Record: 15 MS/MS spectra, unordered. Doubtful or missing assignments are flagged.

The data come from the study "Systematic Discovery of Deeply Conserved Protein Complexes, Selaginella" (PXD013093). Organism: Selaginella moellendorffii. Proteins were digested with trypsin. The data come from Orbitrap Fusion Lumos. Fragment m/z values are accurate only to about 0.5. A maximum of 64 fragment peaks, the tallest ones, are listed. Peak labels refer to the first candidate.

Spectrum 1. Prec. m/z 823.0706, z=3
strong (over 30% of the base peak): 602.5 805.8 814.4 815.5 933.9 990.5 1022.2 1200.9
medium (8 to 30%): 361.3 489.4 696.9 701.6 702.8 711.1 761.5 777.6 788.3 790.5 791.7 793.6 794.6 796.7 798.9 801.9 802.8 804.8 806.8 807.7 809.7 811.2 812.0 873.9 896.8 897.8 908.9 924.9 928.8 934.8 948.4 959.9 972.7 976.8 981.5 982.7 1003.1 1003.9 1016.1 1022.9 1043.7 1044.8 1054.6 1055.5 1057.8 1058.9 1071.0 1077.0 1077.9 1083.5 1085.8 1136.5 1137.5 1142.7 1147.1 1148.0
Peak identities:
933.9 b18++
602.5 y5+
1057.8 y9+
1077.0 y20++
361.3 y3+
489.4 y4+
928.8 y8+
793.6 b8+
873.9 y16++
1003.1 y19++
1058.9 y9+ 13C
701.6 y6+
959.9 y18++
1147.1 b22++
Potential peptides:
* SEVFSTAADSQTSVEINVLQGER [0.90]
Mass error: +1.0 ppm; Measured neutral mass: 2466.190 Da; Order taken from the database: S1-V3, T6-A7, D9-V14, I16-N17, G21-E22

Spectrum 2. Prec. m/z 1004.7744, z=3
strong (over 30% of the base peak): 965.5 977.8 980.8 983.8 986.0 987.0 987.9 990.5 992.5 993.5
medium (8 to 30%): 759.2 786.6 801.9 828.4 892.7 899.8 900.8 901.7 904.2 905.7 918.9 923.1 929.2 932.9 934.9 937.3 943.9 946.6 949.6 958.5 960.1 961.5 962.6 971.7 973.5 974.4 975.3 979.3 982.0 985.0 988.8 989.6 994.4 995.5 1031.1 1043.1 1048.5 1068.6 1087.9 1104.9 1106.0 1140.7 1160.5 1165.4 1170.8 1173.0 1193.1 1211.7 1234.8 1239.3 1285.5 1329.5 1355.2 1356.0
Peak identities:
1355.2 y25++
937.3 y17++
901.7 y16++
1160.5 y21++
Potential peptides:
* SESSSSQADFNAFDM[+15.9949]SAM[+15.9949]TSLLNDPSIK [0.90]
Mass error: +0.1 ppm; Measured neutral mass: 3011.301 Da; Order taken from the database: S1-S3, S4-Q7, A8-N11, F13-K28

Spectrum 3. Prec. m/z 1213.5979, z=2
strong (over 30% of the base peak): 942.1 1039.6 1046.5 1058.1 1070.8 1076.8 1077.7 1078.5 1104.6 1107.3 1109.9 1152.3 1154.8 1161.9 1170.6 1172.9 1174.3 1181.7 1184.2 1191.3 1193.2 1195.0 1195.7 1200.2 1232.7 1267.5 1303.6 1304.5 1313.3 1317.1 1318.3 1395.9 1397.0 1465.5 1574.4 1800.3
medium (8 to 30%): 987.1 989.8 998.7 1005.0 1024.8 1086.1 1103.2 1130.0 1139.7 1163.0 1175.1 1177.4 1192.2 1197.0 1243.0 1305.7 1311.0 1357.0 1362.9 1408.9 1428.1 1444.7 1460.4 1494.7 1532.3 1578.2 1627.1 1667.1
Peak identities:
1232.7 y11+
1397.0 y12+ 13C
1395.9 y12+
1161.9 y10+
1046.5 y9+
1163.0 y10+ 13C
1667.1 y15+
1362.9 b13-H2O+
1627.1 b15+
Potential peptides:
* EM[+15.9949]ASVLLSALYADVM[+15.9949]EPDQLAK [0.90]
Mass error: +2.3 ppm; Measured neutral mass: 2425.181 Da; Order taken from the database: E1-L7, S8-L10, V14-M15, E16-K22

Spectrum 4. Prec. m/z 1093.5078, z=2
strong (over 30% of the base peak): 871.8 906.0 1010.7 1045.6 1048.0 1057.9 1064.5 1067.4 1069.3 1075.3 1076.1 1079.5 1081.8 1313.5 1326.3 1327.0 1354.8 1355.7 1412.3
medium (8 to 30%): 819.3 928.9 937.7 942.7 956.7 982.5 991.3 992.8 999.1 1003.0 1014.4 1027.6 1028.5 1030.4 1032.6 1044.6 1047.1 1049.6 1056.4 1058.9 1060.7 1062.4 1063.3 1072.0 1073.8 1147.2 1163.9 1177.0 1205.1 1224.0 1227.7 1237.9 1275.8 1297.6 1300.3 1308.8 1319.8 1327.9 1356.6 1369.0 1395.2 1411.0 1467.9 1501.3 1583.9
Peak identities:
1057.9 y10+
871.8 y8+
942.7 y9+
982.5 b7+
1058.9 y10+ 13C
819.3 b6+
1583.9 y14+
Potential peptides:
* YYEFTDYFDAPNGPVFLK [0.90]
Mass error: -1.5 ppm; Measured neutral mass: 2185.001 Da; Order taken from the database: Y1-F4, T5-D6, P11-K18

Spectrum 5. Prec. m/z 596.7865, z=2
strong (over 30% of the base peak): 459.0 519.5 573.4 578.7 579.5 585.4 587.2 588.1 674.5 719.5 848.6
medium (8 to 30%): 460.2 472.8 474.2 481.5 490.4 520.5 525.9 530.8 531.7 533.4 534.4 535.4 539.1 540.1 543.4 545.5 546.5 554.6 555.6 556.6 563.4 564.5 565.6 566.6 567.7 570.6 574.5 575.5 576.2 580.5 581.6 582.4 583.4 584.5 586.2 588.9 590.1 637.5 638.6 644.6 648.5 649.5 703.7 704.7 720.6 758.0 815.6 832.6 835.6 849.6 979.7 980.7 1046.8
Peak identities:
588.1 p-H2O++
519.5 y4+
674.5 b7+
719.5 y6+
848.6 y7+
648.5 y5+
545.5 b6+
849.6 y7+ 13C
979.7 y8+
720.6 y6+ 13C
520.5 y4+ 13C
490.4 y8++
649.5 y5+ 13C
Potential peptides:
* AAAMEAEPQFK [0.99]
Mass error: -0.8 ppm; Measured neutral mass: 1191.558 Da; Order taken from the database: P8-K11

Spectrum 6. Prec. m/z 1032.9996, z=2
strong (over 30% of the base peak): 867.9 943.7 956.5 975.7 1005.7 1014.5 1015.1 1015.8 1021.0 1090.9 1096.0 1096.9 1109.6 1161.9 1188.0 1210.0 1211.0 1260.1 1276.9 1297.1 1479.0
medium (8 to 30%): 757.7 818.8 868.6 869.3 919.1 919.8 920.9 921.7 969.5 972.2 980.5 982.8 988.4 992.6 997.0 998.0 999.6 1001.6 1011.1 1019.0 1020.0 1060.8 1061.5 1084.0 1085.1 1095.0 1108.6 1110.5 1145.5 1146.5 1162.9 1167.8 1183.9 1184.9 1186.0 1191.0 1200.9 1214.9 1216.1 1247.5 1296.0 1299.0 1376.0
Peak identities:
1161.9 y9+
1276.9 y10+
943.7 y7+
975.7 b9+
1090.9 y8+
757.7 y6+
1376.0 y11+
1162.9 y9+ 13C
Potential peptides:
* VEEGFQVDAFWHQGFLR [0.90]
Mass error: -0.3 ppm; Measured neutral mass: 2063.985 Da; Order taken from the database: V1-Q6, H12-R17

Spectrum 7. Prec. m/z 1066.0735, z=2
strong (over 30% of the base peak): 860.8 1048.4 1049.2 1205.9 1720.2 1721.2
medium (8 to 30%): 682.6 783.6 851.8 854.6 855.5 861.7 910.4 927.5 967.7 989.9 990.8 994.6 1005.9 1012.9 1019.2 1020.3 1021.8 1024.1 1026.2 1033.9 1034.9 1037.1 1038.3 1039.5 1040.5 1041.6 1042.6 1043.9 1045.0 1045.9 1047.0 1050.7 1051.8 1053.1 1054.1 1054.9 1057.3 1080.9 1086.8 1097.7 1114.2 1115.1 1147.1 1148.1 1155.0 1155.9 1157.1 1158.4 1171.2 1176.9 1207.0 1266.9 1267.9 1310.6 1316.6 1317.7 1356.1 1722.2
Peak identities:
1721.2 y16+ 13C
1720.2 y16+
860.8 y16++
1057.3 p-H2O++
1266.9 y11+
783.6 y6+
910.4 y17++
967.7 y8+
854.6 y7+
1080.9 y9+
1267.9 y11+ 13C
855.5 y7+ 13C
1033.9 b11-H2O+
682.6 y5+
Potential peptides:
* QALVPLGSVGELLATYDTQR [0.90]
Mass error: +0.2 ppm; Measured neutral mass: 2130.132 Da; Order taken from the database: Q1-L3, P5-V9, G10-E11, Y16-R20

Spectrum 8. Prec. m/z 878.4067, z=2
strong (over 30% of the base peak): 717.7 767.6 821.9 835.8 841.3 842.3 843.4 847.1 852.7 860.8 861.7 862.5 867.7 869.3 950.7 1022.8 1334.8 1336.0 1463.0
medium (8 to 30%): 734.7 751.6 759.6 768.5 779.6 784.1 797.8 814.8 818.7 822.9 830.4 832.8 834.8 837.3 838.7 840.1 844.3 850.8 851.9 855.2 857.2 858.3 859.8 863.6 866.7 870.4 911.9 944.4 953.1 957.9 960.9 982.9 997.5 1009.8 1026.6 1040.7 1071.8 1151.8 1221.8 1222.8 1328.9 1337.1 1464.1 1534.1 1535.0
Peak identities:
1334.8 b12+
869.3 p-H2O++
1463.0 b13+
1336.0 b12+ 13C
1022.8 b9+
1464.1 b13+ 13C
734.7 y7+
1221.8 b11+
1009.8 y9+
1534.1 b14+
Potential peptides:
* QVAAETM[+15.9949]FQQALQAM[+15.9949]G [0.90]
Mass error: +1.2 ppm; Measured neutral mass: 1754.799 Da; Order taken from the database: Q1-M7, F8-Q9, Q10-A11, M15-G16

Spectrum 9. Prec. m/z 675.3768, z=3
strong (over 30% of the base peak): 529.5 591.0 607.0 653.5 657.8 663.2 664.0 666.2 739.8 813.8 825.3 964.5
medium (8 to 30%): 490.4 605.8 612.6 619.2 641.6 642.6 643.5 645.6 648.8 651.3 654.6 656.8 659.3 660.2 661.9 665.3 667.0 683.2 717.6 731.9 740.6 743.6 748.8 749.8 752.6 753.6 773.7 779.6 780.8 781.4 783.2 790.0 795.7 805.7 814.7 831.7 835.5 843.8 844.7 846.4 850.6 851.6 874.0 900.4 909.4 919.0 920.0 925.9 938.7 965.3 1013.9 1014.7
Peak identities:
641.6 b14++
743.6 y6+
605.8 b13++
Potential peptides:
* STPAAVEQAIQGGATIIQIR [0.70]
* none of these [0.30]
Measured neutral mass: 2023.109 Da

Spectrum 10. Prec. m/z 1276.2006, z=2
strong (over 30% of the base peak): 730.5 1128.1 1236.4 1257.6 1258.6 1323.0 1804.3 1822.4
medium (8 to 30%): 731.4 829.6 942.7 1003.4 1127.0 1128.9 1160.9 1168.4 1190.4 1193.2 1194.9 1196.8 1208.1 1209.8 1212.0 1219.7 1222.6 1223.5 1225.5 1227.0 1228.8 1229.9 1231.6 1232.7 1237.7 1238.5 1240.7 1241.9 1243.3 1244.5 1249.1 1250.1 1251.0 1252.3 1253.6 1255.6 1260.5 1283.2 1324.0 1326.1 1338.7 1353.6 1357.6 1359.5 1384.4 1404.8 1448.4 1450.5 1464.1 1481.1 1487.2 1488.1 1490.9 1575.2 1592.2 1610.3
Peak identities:
730.5 y6+
1822.4 b19+
1323.0 y12+
1804.3 b19-H2O+
1481.1 y14+
1229.9 b13+
1324.0 y12+ 13C
829.6 y7+
1592.2 b17-H2O+
942.7 y8+
731.4 y6+ 13C
Potential peptides:
* ILSGVAQGMTLGTPIAVLVPNTDQR [0.90]
Mass error: +1.1 ppm; Measured neutral mass: 2550.387 Da; Order taken from the database: I1-L11, G12-T13, P14-V17, P20-R25

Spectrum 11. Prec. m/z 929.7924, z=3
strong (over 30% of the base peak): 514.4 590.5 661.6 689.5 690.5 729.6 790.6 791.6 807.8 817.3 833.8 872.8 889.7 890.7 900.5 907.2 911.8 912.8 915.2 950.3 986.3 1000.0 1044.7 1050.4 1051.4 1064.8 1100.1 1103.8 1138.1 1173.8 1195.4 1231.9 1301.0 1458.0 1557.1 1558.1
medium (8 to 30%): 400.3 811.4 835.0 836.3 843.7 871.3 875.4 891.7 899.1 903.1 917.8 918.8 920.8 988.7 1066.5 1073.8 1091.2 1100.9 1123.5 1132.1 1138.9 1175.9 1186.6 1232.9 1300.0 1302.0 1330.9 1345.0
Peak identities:
790.6 y6+
889.7 y7+
514.4 y4+
1100.1 y20++
661.6 y5+
1050.4 y19++
1231.9 y11+
900.5 b17++
1000.0 b19++
1044.7 b9+
729.6 b13++
590.5 b5+
890.7 y7+ 13C
872.8 y16++
986.3 y18++
1173.8 b10+
950.3 b18++
1458.0 b13+
1103.8 y9+
807.8 b15++
689.5 b6+
1557.1 b14+
791.6 y6+ 13C
1232.9 y11+ 13C
400.3 y3+
988.7 y8+
1330.9 y12+
Potential peptides:
* DVM[+15.9949]DIVQNLEGNIVGADVVEFNPQR [0.99]
Mass error: +0.3 ppm; Measured neutral mass: 2786.355 Da; Order taken from the database: D1-I5, N8-L9, G11-I13, P23-R25

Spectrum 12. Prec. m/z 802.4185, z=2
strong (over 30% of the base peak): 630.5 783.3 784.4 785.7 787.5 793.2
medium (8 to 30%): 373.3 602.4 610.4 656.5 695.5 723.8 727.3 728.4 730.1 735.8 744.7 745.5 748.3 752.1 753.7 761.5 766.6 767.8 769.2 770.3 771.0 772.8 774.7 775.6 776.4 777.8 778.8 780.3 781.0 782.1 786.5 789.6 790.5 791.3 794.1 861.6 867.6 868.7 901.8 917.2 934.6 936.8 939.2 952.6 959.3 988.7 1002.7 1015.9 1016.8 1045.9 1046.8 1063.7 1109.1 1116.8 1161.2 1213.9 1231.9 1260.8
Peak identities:
793.2 p-H2O++
901.8 y8+
1116.8 y11+
602.4 y5+
1231.9 b13+
1045.9 y10+
1260.8 y13+
373.3 y3+
1046.8 y10+ 13C
1002.7 b11+
1213.9 b13-H2O+
988.7 y9+
Potential peptides:
* LTESGAGSVSLTQPTR [0.99]
Mass error: +0.7 ppm; Measured neutral mass: 1602.822 Da; Order taken from the database: L1-E3, S4-G5, V9-L11, T12-Q13, P14-R16

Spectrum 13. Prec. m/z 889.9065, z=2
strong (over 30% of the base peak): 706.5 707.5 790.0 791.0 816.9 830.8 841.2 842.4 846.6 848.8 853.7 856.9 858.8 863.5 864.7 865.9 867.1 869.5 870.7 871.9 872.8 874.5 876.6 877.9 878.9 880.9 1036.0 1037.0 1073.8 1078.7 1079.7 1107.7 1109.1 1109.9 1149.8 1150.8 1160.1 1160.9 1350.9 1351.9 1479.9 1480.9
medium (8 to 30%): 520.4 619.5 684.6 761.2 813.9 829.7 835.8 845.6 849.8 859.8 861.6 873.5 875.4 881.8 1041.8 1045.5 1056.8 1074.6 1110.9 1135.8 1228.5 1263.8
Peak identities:
1078.7 y8+
706.5 y6+
1079.7 y8+ 13C
1479.9 y12+
1149.8 y9+
1480.9 y12+ 13C
1350.9 y11+
880.9 p-H2O++
1351.9 y11+ 13C
707.5 y6+ 13C
1073.8 b8+
1150.8 y9+ 13C
520.4 y4+
1056.8 b8-NH3+
1263.8 y10+
619.5 y5+
684.6 b6-NH3+
Potential peptides:
* WLESNAWWSVEDEK [0.99]
Mass error: +2.1 ppm; Measured neutral mass: 1777.798 Da; Order taken from the database: W1-L2, E11-K14

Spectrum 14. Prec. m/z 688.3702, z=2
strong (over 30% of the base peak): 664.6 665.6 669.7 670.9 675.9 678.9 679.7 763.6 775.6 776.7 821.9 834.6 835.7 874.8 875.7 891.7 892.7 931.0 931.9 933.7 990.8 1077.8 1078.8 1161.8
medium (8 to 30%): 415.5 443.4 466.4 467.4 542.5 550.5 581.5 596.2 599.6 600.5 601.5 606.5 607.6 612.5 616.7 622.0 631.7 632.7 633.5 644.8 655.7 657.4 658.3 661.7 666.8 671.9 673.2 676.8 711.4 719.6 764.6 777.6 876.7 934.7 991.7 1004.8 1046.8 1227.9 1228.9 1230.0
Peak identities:
834.6 y8+
679.7 p-H2O++
933.7 y9+
835.7 y8+ 13C
1161.8 y11+
542.5 b5+
934.7 y9+ 13C
719.6 y7+
606.5 y6+
581.5 y11++
657.4 b6+
415.5 a4+
443.4 b4+
1046.8 y10+
Potential peptides:
* LTDLVDLDISGSK [0.99]
Mass error: +1.2 ppm; Source protein: Glutamine synthetase (SELMODRAFT_184683, D8T1U7); Measured neutral mass: 1374.726 Da; Order taken from the database: L1-T2, D8-K13

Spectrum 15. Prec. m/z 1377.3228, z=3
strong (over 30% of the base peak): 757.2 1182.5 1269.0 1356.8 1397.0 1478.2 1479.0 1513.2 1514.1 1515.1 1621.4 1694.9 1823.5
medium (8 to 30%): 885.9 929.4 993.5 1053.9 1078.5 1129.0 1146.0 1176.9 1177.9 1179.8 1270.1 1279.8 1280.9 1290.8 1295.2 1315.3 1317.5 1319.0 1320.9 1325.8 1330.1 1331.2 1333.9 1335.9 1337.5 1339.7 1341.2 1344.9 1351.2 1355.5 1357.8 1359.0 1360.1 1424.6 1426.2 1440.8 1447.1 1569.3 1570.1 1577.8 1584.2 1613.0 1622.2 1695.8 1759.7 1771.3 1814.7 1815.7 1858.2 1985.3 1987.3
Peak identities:
1513.2 y15+
1478.2 y30++
757.2 y15++
1397.0 b12+
1269.0 y13+
1270.1 y13+ 13C
1176.9 b10+
1584.2 y16+
1129.0 y24++ or b21-H2O++
993.5 y21++
1053.9 y10+
1078.5 y23++
1177.9 b10+ 13C
929.4 y19++
885.9 y18++
1985.3 y21+
Potential peptides:
* FPQIQEFSQAYGM[+15.9949]TETTGLGASGEAPFGSAGLLTANHEAK [0.90]
Mass error: +2.2 ppm; Measured neutral mass: 4128.947 Da; Order taken from the database: F1-A10, Y11-G12, M13-T17, G18-L19, G20-A21, G23-E24, P26-F27, G28-A30, G31-K40